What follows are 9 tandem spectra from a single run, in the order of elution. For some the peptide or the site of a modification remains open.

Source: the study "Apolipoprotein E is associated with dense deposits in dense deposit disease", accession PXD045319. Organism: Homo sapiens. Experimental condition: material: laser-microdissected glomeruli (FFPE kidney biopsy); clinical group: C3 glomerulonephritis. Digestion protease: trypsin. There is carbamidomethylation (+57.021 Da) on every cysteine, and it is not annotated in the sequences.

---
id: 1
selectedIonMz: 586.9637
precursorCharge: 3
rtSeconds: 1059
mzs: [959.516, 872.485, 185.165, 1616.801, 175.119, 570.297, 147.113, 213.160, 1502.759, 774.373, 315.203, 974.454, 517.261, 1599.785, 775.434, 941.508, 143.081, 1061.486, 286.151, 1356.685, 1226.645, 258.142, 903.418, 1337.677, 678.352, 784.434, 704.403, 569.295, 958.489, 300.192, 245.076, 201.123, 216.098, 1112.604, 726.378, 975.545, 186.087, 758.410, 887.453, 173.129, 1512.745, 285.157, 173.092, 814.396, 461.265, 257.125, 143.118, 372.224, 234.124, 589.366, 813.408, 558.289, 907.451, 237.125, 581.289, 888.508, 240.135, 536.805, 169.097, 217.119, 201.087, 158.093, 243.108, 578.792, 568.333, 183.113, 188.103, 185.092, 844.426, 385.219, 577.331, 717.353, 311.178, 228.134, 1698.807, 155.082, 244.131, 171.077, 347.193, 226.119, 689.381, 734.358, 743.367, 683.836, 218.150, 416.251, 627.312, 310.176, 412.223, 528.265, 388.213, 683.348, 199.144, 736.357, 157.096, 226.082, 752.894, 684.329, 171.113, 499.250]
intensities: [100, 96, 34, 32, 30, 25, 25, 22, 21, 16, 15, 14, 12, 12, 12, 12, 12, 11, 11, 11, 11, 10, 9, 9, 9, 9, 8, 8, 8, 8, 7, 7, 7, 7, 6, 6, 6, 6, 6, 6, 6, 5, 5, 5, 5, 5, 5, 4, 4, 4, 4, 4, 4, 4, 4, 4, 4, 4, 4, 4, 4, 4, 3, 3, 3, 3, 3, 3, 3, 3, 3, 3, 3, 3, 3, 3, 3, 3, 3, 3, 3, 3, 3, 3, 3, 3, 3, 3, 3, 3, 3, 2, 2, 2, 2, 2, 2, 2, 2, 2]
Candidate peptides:
1. AANFENHSGK[Methyl]LGATAEK (probable, 90%)
Interpreted peaks: [(1616.80, "y15"), (147.11, "y1"), (1502.76, "y14"), (1599.79, "y15-NH3"), (143.08, "b2"), (1226.65, "y12"), (258.14, "y2-H2O"), (1337.68, "y13-H2O"), (678.35, "y13^2"), (1112.60, "y11"), (975.55, "y10"), (257.13, "b3"), (558.29, "y6-H2O"), (581.29, "prec-NH3^3"), (888.51, "y9"), (844.43, "y16^2"), (244.13, "ATA internal"), (347.19, "y3"), (226.12, "ATA-H2O internal"), (689.38, "y7"), (743.37, "y14-NH3^2"), (416.25, "y8^2")]

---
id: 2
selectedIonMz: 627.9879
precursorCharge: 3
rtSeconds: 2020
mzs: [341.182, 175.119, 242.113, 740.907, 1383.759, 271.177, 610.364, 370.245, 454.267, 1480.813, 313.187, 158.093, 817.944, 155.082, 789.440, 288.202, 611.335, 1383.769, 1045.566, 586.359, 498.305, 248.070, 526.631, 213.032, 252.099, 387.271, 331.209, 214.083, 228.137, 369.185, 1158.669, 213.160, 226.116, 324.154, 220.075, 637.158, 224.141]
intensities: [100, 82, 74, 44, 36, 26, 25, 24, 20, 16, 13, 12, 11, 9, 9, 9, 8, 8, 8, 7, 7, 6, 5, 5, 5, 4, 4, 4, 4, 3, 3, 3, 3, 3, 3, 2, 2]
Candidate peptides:
1. SCGPPPQLSNGEVK[Methyl]EIR (likely, 70%)
2. SCGPPPQLSNGE[Methyl]VKEIR (unlikely, 10%)
3. SCGPPPQLSNGEVKE[Methyl]IR (unlikely, 10%)
The peaks do not settle the modification site.
Interpreted peaks, assuming the first: [(175.12, "y1"), (740.91, "y13^2"), (1383.76, "y12"), (271.18, "y2-NH3"), (1480.81, "y13"), (158.09, "y1-NH3"), (817.94, "y15^2"), (155.08, "GP internal"), (789.44, "y14^2"), (288.20, "y2"), (1045.57, "y9"), (248.07, "b2"), (526.63, "y14^3"), (226.12, "PQ internal"), (220.08, "a2")]

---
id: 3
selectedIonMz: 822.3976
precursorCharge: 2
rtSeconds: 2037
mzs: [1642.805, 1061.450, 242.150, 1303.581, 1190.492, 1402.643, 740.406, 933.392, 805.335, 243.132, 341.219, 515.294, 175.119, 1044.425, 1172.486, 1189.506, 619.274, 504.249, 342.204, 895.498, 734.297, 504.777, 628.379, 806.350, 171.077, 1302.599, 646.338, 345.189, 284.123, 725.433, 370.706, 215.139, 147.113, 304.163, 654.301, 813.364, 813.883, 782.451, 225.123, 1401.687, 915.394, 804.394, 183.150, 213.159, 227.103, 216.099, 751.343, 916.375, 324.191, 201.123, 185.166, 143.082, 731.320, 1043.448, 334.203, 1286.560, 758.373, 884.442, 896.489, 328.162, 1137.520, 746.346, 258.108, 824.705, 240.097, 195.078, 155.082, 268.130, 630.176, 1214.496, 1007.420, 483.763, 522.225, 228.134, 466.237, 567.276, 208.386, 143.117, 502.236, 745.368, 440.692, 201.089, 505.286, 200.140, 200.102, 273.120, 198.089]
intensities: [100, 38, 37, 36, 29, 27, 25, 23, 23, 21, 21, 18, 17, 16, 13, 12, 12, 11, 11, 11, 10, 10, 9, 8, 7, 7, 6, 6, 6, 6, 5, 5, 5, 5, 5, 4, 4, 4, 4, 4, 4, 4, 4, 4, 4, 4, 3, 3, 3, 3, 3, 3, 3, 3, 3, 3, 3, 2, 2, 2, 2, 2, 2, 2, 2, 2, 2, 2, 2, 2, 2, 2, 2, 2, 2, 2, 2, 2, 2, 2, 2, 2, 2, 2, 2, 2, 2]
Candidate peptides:
1. IQVLQ[Deamidated]QQADDAEER (probable, 95%)
Interpreted peaks: [(1061.45, "y9"), (242.15, "b2"), (1303.58, "y11"), (1190.49, "y10"), (1402.64, "y12"), (933.39, "y8"), (805.34, "y7"), (341.22, "b3"), (175.12, "y1"), (1044.43, "y9-NH3"), (1172.49, "y10-H2O"), (619.27, "y5"), (342.20, "VLQ[Deamidated] internal"), (734.30, "y6"), (304.16, "y2"), (813.88, "prec-NH3^2"), (225.12, "b2-NH3"), (213.16, "VL internal"), (916.38, "y8-NH3"), (324.19, "b3-NH3"), (185.17, "VL-CO internal"), (1043.45, "y9-H2O"), (1286.56, "y11-NH3"), (328.16, "QQA internal"), (258.11, "Q[Deamidated]Q internal"), (522.23, "y9-H2O^2"), (228.13, "QV internal"), (201.09, "AE internal"), (200.14, "QV-CO internal"), (200.10, "QA internal")]

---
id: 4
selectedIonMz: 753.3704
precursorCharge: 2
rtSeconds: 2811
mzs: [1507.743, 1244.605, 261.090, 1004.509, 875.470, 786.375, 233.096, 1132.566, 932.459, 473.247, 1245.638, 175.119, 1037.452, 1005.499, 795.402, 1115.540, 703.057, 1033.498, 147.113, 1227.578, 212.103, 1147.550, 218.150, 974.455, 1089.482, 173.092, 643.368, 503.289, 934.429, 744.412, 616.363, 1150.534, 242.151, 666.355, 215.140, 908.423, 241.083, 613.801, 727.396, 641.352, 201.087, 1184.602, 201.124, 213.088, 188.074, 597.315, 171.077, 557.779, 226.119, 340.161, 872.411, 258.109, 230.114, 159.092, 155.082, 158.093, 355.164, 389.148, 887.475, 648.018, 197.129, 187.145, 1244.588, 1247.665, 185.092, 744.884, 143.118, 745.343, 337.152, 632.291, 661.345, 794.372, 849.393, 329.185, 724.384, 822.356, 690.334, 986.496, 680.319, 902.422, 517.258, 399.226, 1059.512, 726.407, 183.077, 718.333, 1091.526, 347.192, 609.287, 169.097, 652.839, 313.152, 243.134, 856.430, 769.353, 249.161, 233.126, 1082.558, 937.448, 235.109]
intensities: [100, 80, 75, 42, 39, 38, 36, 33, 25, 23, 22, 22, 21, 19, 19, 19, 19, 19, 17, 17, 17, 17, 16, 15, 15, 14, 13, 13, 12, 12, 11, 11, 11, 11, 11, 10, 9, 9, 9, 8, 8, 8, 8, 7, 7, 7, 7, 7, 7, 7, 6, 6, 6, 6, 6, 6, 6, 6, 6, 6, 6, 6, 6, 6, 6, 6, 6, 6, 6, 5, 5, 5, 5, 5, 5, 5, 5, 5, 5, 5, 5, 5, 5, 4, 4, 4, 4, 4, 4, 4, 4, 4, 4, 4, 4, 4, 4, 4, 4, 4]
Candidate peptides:
1. MELQEMQLK[Formyl]EAK (possible, 45%)
2. MEIQEMQLK[Formyl]EAK (possible, 45%)
Mass alone cannot separate the I and L versions.
Interpreted peaks, assuming the first: [(261.09, "b2"), (1004.51, "y8"), (875.47, "y7"), (233.10, "a2"), (1132.57, "y9"), (1245.64, "y10"), (1115.54, "y9-NH3"), (147.11, "y1"), (218.15, "y2"), (503.29, "y4"), (616.36, "y5"), (727.40, "y6-NH3"), (201.12, "y2-NH3"), (557.78, "y9-H2O^2"), (389.15, "QEM internal"), (329.19, "y3-H2O"), (986.50, "y8-H2O"), (680.32, "b11^2"), (399.23, "LK[Formyl]E internal"), (726.41, "y6-H2O"), (347.19, "y3")]

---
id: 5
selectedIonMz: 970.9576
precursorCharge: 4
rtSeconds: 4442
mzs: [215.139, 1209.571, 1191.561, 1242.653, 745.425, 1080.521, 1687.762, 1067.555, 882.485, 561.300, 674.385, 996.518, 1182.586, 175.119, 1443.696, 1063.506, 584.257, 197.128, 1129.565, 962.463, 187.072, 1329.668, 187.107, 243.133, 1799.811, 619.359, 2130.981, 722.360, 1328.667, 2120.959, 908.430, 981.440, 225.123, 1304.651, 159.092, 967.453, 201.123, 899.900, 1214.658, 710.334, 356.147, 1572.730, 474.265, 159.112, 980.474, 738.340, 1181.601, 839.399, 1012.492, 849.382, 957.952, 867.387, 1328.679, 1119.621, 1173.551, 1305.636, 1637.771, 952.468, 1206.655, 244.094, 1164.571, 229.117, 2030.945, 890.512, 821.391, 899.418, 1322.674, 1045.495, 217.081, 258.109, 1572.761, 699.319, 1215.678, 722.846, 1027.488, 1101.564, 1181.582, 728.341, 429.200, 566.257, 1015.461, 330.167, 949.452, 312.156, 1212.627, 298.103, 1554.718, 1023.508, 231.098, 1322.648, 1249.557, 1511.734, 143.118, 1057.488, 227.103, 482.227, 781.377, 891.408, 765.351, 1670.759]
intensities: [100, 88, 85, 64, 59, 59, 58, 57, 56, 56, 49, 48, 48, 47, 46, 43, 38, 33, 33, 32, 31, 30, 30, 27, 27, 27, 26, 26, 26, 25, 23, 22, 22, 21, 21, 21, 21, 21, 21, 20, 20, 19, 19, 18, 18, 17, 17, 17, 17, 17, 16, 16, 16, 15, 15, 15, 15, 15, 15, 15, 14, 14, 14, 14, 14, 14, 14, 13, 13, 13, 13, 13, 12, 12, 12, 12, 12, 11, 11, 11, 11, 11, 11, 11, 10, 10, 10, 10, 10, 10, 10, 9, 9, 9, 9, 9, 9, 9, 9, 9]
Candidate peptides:
1. EIGEATEHLTQLEADLTDVQDEN[Deamidated]FNANHALSGLER (likely, 65%)
2. EIGEATEHLTQLEADLTDVQDENFN[Deamidated]ANHALSGLER (unlikely, 35%)
The peaks do not settle the modification site.
Interpreted peaks, assuming the first: [(215.14, "a2"), (1209.57, "b11"), (1191.56, "b11-H2O"), (745.43, "y7"), (1687.76, "y15"), (1067.56, "y10"), (882.49, "y8"), (561.30, "y5"), (674.39, "y6"), (996.52, "y9"), (175.12, "y1"), (1443.70, "y13"), (1063.51, "b10-H2O"), (962.46, "b9-H2O"), (187.07, "GE internal"), (1329.67, "y12+i"), (243.13, "b2"), (2130.98, "y19"), (722.36, "y13^2"), (1328.67, "y12"), (908.43, "y16^2"), (225.12, "b2-H2O"), (1304.65, "b12-H2O"), (201.12, "LS internal"), (899.90, "y16-NH3^2"), (1572.73, "y14"), (474.27, "y4"), (980.47, "b9"), (1181.60, "y11"), (849.38, "b8-H2O"), (957.95, "y17^2"), (867.39, "b8"), (1305.64, "b12-NH3"), (1637.77, "b15"), (952.47, "a9"), (244.09, "QD internal"), (1164.57, "y11-NH3"), (229.12, "DL internal"), (899.42, "y16-H2O^2"), (217.08, "TD internal"), (258.11, "GEA internal"), (1181.58, "a11"), (429.20, "b4"), (1015.46, "y18^2"), (330.17, "DLT internal"), (949.45, "y17-NH3^2"), (312.16, "DLT-H2O internal"), (1554.72, "y14-H2O"), (231.10, "TE internal"), (1322.65, "b12"), (1057.49, "y19-NH3^2"), (482.23, "b5-H2O"), (891.41, "y24^3"), (1670.76, "y15-NH3")]

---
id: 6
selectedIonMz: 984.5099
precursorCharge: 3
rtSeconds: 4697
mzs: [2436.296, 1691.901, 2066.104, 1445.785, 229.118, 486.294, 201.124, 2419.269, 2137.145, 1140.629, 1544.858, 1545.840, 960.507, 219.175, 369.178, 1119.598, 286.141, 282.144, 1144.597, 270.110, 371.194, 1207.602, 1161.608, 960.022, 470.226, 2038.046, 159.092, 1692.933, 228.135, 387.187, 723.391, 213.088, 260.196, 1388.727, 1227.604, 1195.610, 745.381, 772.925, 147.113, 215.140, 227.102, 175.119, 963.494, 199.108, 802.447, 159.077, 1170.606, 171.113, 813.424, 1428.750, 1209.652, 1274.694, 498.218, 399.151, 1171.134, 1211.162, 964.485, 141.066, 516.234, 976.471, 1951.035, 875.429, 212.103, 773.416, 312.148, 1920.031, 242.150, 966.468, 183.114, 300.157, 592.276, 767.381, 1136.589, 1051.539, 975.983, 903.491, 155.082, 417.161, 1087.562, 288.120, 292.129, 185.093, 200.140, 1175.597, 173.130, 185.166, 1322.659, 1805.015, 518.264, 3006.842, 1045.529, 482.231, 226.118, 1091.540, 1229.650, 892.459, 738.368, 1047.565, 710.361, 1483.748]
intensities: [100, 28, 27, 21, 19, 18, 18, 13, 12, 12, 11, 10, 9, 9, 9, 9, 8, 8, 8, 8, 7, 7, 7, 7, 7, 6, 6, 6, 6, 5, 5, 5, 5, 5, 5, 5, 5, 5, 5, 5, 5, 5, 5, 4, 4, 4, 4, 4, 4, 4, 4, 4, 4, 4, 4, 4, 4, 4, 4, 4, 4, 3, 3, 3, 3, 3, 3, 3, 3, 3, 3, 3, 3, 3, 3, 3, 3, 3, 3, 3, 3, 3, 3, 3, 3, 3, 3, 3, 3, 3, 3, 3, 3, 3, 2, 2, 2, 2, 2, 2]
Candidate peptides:
1. VEGTEPTTAFNLFVGNLNFNK[Methyl]SAPELK (likely, 80%)
2. anything else (unlikely, 20%)
Interpreted peaks: [(2436.30, "y22"), (1691.90, "y15"), (2066.10, "y18"), (1445.79, "y13"), (229.12, "b2"), (486.29, "y4"), (201.12, "a2"), (2419.27, "y22-NH3"), (2137.15, "y19"), (1544.86, "y14"), (369.18, "b4-H2O"), (1119.60, "y20^2"), (286.14, "b3"), (282.14, "PTT-H2O internal"), (1144.60, "y10-NH3"), (270.11, "EGT-H2O internal"), (371.19, "PTTA internal"), (1161.61, "y10"), (960.02, "y17^2"), (228.14, "NL internal"), (387.19, "b4"), (723.39, "y13^2"), (260.20, "y2"), (1388.73, "y12"), (772.93, "y14^2"), (147.11, "y1"), (227.10, "EP internal"), (199.11, "PT internal"), (159.08, "GT internal"), (171.11, "PT-CO internal"), (1428.75, "y13-NH3"), (1209.65, "y22-H2O^2"), (1274.69, "y11"), (498.22, "b5-H2O"), (141.07, "GT-H2O internal"), (516.23, "b5"), (300.16, "PTT internal"), (417.16, "EGTE internal"), (288.12, "EGT internal"), (200.14, "NL-CO internal"), (1805.02, "y16"), (518.26, "PTTAF internal"), (1047.57, "y9")]

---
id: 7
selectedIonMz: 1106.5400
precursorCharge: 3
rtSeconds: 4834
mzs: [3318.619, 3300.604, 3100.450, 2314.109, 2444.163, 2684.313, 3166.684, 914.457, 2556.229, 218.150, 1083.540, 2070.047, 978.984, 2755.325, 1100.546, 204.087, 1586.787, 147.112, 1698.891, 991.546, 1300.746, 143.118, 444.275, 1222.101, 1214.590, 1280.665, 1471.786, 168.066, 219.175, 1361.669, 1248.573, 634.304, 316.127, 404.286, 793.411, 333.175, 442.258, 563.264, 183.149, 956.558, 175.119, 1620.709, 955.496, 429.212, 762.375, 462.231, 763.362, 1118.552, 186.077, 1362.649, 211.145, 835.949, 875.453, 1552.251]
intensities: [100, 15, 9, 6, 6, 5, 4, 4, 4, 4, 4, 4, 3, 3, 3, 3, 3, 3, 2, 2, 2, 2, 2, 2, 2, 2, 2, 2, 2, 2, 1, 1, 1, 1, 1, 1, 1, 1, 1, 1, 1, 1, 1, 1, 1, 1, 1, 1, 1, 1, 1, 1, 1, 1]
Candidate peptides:
1. RALEQQVEEMK[Methyl]TQLEELEDELQATEDAK (probable, 85%)
2. anything else (unlikely, 15%)
Interpreted peaks: [(3100.45, "b26"), (2314.11, "b19"), (2684.31, "b22"), (914.46, "b15^2"), (2556.23, "b21"), (218.15, "y2"), (1083.54, "b9"), (2070.05, "b17"), (978.98, "b16^2"), (2755.33, "b23"), (1100.55, "prec-H2O^3"), (147.11, "y1"), (1698.89, "b14"), (1222.10, "b20^2"), (1214.59, "b10"), (1361.67, "y12"), (1248.57, "y11"), (634.30, "y6"), (793.41, "b13^2"), (333.18, "y3"), (563.26, "y5"), (762.38, "y7"), (875.45, "y8")]

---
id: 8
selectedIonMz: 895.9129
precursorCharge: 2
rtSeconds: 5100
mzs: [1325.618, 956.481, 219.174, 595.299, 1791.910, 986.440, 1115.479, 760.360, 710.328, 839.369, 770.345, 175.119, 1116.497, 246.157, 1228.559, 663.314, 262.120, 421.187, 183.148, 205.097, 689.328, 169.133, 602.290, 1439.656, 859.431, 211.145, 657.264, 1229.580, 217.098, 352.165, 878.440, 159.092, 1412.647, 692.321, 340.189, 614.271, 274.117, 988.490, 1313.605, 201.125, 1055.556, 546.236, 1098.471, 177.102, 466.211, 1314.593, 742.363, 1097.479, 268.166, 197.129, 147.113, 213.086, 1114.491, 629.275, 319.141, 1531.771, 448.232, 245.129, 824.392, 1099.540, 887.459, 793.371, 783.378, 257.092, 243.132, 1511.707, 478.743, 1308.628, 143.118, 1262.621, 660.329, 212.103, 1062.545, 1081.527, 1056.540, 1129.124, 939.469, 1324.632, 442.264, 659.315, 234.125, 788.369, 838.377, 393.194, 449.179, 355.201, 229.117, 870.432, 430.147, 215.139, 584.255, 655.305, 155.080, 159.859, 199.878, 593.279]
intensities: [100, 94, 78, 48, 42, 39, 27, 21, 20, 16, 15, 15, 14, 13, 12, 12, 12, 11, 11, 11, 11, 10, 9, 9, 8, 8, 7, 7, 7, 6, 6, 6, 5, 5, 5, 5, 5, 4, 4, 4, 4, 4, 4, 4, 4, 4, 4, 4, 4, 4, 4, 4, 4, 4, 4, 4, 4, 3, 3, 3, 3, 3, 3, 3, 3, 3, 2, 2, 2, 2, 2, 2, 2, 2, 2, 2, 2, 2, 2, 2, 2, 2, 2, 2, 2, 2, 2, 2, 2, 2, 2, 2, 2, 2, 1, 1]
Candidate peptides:
1. FGFNPLEFEN[Deamidated]FSWR (confident, 99%)
Interpreted peaks: [(1325.62, "y10"), (595.30, "y4"), (986.44, "y7"), (1115.48, "y8"), (710.33, "y5"), (839.37, "y6"), (175.12, "y1"), (1228.56, "y9"), (663.31, "y10^2"), (421.19, "FSW internal"), (205.10, "b2"), (1439.66, "y11"), (352.17, "b3"), (159.09, "W immonium"), (692.32, "y5-H2O"), (340.19, "PLE internal"), (546.24, "b5-NH3"), (177.10, "a2"), (466.21, "b4"), (1097.48, "y8-H2O"), (319.14, "GFN internal"), (448.23, "y3"), (659.32, "b6-NH3"), (788.37, "b7-NH3"), (449.18, "b4-NH3")]

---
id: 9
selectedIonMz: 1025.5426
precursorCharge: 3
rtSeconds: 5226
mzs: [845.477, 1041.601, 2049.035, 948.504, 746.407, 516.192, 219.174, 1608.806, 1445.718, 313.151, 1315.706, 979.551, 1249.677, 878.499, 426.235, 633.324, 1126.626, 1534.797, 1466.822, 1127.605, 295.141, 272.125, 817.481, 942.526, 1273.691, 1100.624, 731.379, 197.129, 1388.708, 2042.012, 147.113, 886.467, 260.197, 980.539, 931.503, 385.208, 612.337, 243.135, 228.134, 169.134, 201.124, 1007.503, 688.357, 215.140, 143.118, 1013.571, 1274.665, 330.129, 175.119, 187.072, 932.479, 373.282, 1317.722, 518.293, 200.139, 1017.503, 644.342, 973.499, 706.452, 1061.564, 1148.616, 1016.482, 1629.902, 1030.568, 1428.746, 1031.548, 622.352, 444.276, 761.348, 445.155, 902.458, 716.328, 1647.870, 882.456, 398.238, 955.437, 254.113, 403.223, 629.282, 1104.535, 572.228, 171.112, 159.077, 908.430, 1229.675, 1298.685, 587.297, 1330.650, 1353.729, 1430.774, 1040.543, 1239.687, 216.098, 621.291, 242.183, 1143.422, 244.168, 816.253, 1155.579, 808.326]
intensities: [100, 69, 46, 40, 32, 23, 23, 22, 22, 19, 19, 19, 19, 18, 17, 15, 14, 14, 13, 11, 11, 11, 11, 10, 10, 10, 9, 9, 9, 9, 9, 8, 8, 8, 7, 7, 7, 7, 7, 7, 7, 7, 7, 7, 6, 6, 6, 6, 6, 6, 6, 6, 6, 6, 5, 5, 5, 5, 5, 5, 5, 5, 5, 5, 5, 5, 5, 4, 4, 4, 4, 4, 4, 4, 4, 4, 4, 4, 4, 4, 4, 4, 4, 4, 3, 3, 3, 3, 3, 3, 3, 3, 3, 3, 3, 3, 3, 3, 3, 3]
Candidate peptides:
1. VE[Methyl]KFDLVPVPTNLYGDFFTGDAYVILK (possible, 60%)
2. VEK[Methyl]FDLVPVPTNLYGDFFTGDAYVILK (unlikely, 30%)
The peaks do not settle the modification site.
Interpreted peaks, assuming the first: [(845.48, "b7"), (1041.60, "b9"), (746.41, "b6"), (1608.81, "y14"), (1445.72, "y13"), (313.15, "PTN internal"), (979.55, "y9"), (878.50, "y8"), (426.24, "PTNL internal"), (633.32, "b5"), (1126.63, "y10"), (1466.82, "b13"), (295.14, "PTN-H2O internal"), (817.48, "a7"), (942.53, "b8"), (1273.69, "y11"), (197.13, "VP internal"), (1388.71, "y12"), (147.11, "y1"), (260.20, "y2"), (243.14, "b2"), (228.13, "NL internal"), (169.13, "VP-CO internal"), (215.14, "a2"), (187.07, "DA internal"), (373.28, "y3"), (518.29, "b4"), (200.14, "NL-CO internal"), (1017.50, "y18^2"), (706.45, "y6"), (1629.90, "b14"), (622.35, "PVPTNL internal"), (159.08, "TG internal"), (1353.73, "b12"), (1239.69, "b11"), (216.10, "TN internal")]